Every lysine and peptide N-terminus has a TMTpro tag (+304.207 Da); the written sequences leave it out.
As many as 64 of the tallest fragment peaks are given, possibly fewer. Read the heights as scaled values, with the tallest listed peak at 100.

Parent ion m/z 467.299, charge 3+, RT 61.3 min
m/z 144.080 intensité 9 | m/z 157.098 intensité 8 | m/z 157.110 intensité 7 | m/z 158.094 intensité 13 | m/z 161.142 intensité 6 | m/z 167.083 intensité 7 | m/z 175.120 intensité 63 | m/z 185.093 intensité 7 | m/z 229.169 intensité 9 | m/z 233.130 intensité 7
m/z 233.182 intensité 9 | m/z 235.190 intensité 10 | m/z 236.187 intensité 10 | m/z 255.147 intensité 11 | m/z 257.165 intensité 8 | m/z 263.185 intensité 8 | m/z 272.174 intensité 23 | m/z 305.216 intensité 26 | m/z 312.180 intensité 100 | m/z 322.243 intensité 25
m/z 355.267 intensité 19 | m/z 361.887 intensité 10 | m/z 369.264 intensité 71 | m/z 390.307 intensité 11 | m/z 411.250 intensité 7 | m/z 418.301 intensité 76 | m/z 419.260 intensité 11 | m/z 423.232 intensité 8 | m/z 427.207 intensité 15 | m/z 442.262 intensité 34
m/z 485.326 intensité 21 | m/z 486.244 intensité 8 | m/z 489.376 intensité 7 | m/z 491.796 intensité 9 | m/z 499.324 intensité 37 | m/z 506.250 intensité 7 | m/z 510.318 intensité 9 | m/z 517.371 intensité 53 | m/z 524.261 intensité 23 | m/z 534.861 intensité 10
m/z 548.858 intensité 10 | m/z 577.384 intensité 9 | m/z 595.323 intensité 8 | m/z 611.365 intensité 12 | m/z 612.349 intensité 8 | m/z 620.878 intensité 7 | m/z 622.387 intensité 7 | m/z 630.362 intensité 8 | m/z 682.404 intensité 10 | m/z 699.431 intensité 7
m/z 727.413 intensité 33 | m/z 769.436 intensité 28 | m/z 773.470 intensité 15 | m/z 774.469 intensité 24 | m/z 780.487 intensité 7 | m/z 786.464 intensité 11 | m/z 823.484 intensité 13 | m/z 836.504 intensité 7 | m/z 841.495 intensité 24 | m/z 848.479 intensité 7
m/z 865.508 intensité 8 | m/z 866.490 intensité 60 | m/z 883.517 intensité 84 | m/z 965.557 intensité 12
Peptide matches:
#1 LVPSATVRPR	very high, 99%
Modifications: only the fixed ones; Theoretical neutral mass: 1398.8632 Da; Share of listed intensity explained: 50%; From protein: Alanine--tRNA ligase, mitochondrial (Aars2, Q14CH7); Protein positions: 53-62; Taxon: Mus musculus; Neutral mass: 1398.875 Da
What each peak is: 157.10 PS-CO internal, 157.11 y1-H2O, 158.09 y1-NH3, 167.08 PS-H2O internal, 175.12 y1, 185.09 PS internal, 255.15 y2-NH3, 272.17 y2, 305.22 whole tag, 390.31 a1, 411.25 y3-NH3, 418.30 b1, 442.26 y8^2+, 489.38 a2, 491.80 y9^2+, 510.32 y4-NH3, 517.37 b2, 611.37 y5-NH3, 612.35 PSATVR internal, 682.40 y6-NH3, 699.43 y6, 769.44 y7-NH3, 786.46 y7, 865.51 y8-H2O, 866.49 y8-NH3, 883.52 y8, 965.56 y9-NH3

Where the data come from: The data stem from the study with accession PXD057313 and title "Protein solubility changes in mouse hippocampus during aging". Organism(s): Mus musculus. Sample details: run type: fraction series; material: hippocampus; fraction: 6. Digestion of the proteins employed trypsin. Acquisition details: instrument Orbitrap Exploris 480, fragmentation HCD.